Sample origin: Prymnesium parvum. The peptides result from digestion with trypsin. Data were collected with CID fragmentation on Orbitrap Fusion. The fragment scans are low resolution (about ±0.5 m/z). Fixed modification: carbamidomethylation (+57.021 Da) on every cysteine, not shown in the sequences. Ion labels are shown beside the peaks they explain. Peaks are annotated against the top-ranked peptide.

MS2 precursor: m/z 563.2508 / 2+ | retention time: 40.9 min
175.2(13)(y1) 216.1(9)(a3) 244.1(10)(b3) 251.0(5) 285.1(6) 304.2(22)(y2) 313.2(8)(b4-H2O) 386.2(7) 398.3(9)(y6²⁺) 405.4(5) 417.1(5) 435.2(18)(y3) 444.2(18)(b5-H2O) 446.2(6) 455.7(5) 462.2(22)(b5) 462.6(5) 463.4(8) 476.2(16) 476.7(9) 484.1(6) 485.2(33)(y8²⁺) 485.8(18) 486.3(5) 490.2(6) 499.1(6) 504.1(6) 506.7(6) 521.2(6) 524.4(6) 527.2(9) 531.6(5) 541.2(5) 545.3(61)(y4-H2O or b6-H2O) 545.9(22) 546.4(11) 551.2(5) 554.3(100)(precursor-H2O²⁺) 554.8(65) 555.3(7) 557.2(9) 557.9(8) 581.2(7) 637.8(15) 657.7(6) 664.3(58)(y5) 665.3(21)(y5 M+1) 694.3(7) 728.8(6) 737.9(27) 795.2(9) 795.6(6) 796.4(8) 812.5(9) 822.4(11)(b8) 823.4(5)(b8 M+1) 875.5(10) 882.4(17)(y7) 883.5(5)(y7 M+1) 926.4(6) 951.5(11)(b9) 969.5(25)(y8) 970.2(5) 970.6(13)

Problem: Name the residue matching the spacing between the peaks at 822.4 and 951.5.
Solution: Gap 129.1: glutamate (E), residue mass 129.0.

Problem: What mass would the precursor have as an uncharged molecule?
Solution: 1124.487 Da. Working: subtract the proton mass 1.00728 from the m/z, then multiply by 2.

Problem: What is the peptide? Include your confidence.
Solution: GVSSMTQMER
Confidence: 0.99
Competing matches: none found